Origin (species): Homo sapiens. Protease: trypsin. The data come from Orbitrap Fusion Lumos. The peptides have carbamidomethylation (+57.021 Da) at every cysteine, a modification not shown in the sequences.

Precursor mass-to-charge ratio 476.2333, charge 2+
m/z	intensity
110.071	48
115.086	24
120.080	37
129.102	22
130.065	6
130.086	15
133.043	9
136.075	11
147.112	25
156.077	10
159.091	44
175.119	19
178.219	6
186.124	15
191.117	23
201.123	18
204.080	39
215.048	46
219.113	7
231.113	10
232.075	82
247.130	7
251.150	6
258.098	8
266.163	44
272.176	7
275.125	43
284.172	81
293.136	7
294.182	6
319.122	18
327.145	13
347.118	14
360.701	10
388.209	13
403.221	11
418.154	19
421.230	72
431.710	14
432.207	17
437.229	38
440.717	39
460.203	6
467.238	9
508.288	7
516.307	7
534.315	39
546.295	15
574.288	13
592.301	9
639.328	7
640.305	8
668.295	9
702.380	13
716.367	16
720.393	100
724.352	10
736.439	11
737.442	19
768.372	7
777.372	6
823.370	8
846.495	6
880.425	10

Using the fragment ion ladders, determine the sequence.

The 2+ precursor at m/z 476.2333 corresponds to a neutral mass of 950.452 Da.

Reading from the C-terminal end, the y series starts at water plus a proton (19.018):
y1 147.112: +128.094 = K
y2 284.172: +137.060 = H
y3 421.230: +137.058 = H
y4 534.315: +113.085 = L/I
y5 720.393: +186.078 = W
y6 880.425: +160.032 = C(+57.02)
Step from the final y ion to the whole peptide (MH+): 71.03 = A

b series from the N-terminal end, starting value H+ (1.007):
b2 232.075: +231.068 = maybe A + C(+57.02); order not shown
b3 418.154: +186.079 = W
b5 668.295: +250.141 = maybe H + L/I; order not shown
Mass difference, last b ion to MH+ minus H2O: 265.15 = maybe H + K; order not shown

Result: ACWIHHK, 950.454 Da (calculated). Note that the steps do not separate L from I.

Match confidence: 99%
Marked peaks:
mz,ion
147.11,y1
284.17,y2
421.23,y3
534.32,y4
720.39,y5
360.70,y5^2+
880.43,y6
440.72,y6^2+
232.08,b2
418.15,b3
668.30,b5
129.10,y1-H2O
130.09,y1-NH3
266.16,y2-H2O
403.22,y3-H2O
516.31,y4-H2O
432.21,y6-NH3^2+
204.08,a2
640.31,a5
247.13,internal HH-CO
251.15,internal IH
275.13,internal HH
319.12,internal CW-CO
347.12,internal CW
388.21,internal IHH
437.23,internal WIH
460.20,internal CWI
574.29,internal WIHH
110.07,imm H
133.04,imm C(cam)
159.09,imm W